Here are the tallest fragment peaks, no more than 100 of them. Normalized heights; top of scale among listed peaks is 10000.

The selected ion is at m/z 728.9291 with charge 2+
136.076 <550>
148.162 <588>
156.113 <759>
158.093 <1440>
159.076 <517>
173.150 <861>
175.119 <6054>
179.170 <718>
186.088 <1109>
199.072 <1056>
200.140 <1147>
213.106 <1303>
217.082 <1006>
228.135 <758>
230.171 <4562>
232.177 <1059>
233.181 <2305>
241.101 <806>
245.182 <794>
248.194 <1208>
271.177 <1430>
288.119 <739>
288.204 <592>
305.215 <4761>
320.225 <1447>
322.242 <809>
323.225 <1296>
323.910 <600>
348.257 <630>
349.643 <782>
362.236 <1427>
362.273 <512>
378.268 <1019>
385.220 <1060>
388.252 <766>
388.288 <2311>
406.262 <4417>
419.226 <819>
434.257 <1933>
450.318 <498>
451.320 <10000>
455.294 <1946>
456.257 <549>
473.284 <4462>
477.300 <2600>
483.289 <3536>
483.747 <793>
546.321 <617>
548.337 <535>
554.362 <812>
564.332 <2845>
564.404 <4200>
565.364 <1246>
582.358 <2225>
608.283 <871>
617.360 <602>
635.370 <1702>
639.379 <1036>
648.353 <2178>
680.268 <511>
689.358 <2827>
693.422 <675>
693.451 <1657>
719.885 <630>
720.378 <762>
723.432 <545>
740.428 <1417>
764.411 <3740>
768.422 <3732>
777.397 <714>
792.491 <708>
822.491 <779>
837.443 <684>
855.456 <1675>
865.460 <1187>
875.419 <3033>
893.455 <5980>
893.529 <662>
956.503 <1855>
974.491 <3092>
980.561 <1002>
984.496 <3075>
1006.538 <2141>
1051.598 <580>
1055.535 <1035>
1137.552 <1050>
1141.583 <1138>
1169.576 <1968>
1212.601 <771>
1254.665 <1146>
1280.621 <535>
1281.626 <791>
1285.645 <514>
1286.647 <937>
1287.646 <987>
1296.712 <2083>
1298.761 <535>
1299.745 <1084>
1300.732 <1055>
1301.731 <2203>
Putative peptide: (tmtpro)-TASAEEIK(tmtpro)
Confidence: 0.99
Mods: a TMTpro tag on the N-terminus and a TMTpro tag on K8; Elemental formula: C51[13C]14H111N11[15N]4O21; Intensity explained: 32%; Backbone bonds with an ion: 7 of 7; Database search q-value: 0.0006; Precursor neutral mass: 1455.844 Da; Residues the ladder does not order: none
Ions assigned: 288.12 is int. SAE, 305.22 is intact tag, 378.27 is a_1, 406.26 is b_1, 451.32 is y_1, 477.30 is b_2, 546.32 is b_3-H2O, 564.33 is b_3, 564.40 is y_2, 617.36 is b_4-H2O, 635.37 is b_4, 693.45 is y_3, 764.41 is b_5, 822.49 is y_4, 865.46 is a_6, 893.46 is b_6, 893.53 is y_5, 980.56 is y_6, 1006.54 is b_7, 1051.60 is y_7

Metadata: Sample origin: Rattus norvegicus. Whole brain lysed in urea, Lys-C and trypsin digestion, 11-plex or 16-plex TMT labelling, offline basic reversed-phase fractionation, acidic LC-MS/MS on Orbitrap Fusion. Experimental condition: material: whole brain. Proteins were proteolysed with trypsin. MS/MS on Orbitrap Fusion, fragmentation by HCD.